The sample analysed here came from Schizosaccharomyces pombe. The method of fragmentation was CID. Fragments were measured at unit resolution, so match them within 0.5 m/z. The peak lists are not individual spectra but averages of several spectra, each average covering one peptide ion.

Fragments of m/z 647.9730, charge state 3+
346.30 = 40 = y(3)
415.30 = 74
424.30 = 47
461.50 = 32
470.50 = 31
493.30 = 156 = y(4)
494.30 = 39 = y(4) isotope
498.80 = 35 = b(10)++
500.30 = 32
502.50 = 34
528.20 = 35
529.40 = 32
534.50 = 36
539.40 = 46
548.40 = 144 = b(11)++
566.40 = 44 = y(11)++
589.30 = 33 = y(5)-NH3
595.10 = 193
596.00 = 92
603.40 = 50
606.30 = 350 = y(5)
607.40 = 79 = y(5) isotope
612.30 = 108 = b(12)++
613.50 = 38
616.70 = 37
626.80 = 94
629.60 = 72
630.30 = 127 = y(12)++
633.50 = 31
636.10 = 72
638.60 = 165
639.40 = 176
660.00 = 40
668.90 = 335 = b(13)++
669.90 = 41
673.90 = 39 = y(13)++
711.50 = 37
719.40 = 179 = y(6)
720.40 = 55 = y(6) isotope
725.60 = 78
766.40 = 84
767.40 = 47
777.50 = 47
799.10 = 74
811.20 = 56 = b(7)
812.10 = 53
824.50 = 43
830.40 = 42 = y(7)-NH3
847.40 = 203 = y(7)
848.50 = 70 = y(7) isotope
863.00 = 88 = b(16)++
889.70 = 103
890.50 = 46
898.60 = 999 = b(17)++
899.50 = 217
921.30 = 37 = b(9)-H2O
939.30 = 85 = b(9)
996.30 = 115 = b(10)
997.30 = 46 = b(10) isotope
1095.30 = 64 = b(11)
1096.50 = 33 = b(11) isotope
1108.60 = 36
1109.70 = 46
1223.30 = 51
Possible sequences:
#1 DGFM[+15.9949]ESQGAGVQIIM[+15.9949]QAK (0.99)
Mods: oxidation on M4 and oxidation on M15
Molecular formula: C81H132N22O29S2
Share of listed intensity explained: 59%
Bond coverage: 12 of 17
Protein's organism: Schizosaccharomyces pombe